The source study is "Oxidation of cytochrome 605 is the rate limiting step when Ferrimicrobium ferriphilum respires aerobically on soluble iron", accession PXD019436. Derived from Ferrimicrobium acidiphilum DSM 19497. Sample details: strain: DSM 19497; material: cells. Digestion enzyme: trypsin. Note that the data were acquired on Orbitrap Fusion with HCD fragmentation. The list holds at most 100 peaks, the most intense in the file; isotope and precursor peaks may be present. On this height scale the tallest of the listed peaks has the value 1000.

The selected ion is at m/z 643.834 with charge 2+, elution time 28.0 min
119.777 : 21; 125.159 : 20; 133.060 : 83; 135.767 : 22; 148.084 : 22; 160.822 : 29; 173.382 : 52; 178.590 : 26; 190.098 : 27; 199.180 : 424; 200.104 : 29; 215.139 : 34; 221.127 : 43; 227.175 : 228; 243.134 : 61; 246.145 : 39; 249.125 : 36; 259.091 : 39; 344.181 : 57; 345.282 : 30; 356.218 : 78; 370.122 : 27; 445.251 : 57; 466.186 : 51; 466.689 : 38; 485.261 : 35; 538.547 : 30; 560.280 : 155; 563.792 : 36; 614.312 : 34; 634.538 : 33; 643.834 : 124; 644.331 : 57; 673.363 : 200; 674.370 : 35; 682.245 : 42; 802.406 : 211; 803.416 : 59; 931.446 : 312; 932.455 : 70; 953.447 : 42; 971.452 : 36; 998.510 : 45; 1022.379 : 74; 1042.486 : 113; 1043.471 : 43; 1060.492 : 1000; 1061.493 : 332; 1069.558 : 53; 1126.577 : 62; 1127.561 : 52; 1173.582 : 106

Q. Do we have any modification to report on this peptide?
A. Negative.

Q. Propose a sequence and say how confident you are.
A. IIEEELDRAGAA
Probability: 99%
Close rivals: n/a

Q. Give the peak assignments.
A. 199.180 a2 | 200.104 y3-H2O | 215.139 int(IE-CO) | 227.175 b2 | 243.134 int(IE) | 259.091 int(EE) | 356.218 b3 | 445.251 y5 | 485.261 b4 | 560.280 y6 | 563.792 b10++ | 643.834 precursor++ | 644.331 precursor++ 13C | 673.363 y7 | 674.370 y7 13C | 802.406 y8 | 803.416 y8 13C | 931.446 y9 | 932.455 y9 13C | 998.510 b8 | 1042.486 y10-H2O | 1043.471 y10-NH3 | 1060.492 y10 | 1061.493 y10 13C | 1069.558 b9 | 1126.577 b10 | 1173.582 y11

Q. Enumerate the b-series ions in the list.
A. b2, b3, b4, b8, b9 and b10.

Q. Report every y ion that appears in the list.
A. y5, y6, y7, y8, y9, y10 and y11.

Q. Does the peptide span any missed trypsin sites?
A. Missed cleavages: 1; C-terminal to R8.